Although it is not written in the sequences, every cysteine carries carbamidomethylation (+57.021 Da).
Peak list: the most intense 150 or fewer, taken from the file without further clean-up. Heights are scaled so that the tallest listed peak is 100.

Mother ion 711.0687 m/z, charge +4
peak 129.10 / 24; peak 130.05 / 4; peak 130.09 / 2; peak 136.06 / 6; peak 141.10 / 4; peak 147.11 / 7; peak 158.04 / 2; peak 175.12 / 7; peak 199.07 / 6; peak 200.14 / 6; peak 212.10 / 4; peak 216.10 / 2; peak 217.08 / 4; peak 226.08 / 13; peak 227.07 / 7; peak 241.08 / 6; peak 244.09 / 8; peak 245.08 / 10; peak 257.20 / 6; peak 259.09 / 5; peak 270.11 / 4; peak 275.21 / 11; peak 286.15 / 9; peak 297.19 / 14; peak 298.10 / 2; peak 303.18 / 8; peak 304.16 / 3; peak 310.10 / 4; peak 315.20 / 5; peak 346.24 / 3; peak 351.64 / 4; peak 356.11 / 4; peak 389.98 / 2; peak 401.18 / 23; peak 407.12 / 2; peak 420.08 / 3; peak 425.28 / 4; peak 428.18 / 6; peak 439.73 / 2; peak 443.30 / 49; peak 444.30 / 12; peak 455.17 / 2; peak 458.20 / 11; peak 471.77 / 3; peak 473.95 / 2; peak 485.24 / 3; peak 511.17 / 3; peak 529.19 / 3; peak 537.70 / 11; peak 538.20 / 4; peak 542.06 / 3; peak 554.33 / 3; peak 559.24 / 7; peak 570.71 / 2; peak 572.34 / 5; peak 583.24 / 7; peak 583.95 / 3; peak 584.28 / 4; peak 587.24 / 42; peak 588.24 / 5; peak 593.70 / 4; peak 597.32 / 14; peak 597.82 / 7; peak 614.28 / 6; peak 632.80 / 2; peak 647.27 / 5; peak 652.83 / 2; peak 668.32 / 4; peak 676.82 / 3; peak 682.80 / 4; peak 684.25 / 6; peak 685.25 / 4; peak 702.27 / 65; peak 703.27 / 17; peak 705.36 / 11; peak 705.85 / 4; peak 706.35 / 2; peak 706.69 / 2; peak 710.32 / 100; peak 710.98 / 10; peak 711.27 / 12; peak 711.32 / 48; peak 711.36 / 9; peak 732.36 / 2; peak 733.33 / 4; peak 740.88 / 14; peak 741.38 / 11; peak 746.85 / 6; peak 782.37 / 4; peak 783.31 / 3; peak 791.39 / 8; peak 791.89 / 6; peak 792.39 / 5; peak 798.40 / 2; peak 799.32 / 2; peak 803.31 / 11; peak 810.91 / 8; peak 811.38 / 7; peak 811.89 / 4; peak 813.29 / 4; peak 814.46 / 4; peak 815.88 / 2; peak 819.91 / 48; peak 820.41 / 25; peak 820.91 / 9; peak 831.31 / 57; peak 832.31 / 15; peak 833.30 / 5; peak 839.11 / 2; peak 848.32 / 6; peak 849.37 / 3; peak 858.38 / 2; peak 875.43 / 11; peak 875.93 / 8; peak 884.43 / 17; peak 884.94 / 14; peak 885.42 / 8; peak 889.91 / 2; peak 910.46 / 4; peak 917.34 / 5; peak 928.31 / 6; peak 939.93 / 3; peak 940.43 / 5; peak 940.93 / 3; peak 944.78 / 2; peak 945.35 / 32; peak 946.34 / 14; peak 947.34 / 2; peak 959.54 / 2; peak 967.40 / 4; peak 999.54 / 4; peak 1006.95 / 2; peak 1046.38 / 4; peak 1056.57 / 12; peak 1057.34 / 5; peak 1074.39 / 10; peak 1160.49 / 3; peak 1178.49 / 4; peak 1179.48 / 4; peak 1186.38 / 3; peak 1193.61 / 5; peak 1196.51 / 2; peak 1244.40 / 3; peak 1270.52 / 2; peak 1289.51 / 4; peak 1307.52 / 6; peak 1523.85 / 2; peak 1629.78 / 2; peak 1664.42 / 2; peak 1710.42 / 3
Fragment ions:
147.11,y1 +K
275.21,y2 +K
346.24,y3 +A
443.30,y4 +P
572.34,y5 +E
471.77,y8++ +QNK
1056.57,y10 +GG
597.32,y11++ +H
705.36,y13++ +SE
740.88,y14++ +A
819.91,y16++ +GT
884.43,y17++ +E
286.15,b2 +RE
401.18,b3 +D
458.20,b4 +G
587.24,b5 +E
702.27,b6 +D
351.64,b6++
831.31,b7 +E
945.35,b8 +N
1074.39,b9 +E
537.70,b9++
129.10,y1-H2O
130.09,y1-NH3
257.20,y2-H2O
425.28,y4-H2O
554.33,y5-H2O
652.83,y12-H2O++
732.36,y14-NH3++
810.91,y16-H2O++
875.43,y17-H2O++
940.43,y18-NH3++
684.25,b6-H2O
529.19,b9-NH3++
593.70,b10-NH3++
559.24,a5
803.31,a7
199.07,SE-H2O internal
200.14,AK internal
216.10,EN-CO internal
217.08,SE internal
226.08,EN-H2O internal
227.07,ED-H2O internal
241.08,EE-H2O internal
244.09,EN internal
245.08,ED internal
259.09,EE internal
297.19,PAK internal
444.30,y4 iso1
538.20,b9++ iso1
588.24,b5 iso1
597.82,y11++ iso1
685.25,b6-H2O iso1
703.27,b6 iso1
741.38,y14++ iso1
820.41,y16++ iso1
820.91,y16++ iso2
832.31,b7 iso1
875.93,y17-H2O++ iso1
884.94,y17++ iso1
940.93,y18-NH3++ iso1
Candidate sequences: {"REDGEDENEEGTASEHGGQNKEPAKK": "99%"}
Mods: none | Formula: C112H177N37O50 | Calculated monoisotopic mass: 2840.2445 Da | Matched intensity: 60% | Protein: Fanconi anemia group I protein (FANCI, Q9NVI1) | Organism: Homo sapiens | Observed mass: 2840.246 Da

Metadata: The sample derives from Homo sapiens. Experimental condition: clinical group: histologically normal; time: fetal; material: liver; extract: basic reversed-phase peptide fractionation; method: basic reversed-phase fractionation, LTQ Orbitrap Elite; fraction: 25. Fragmentation was done with HCD.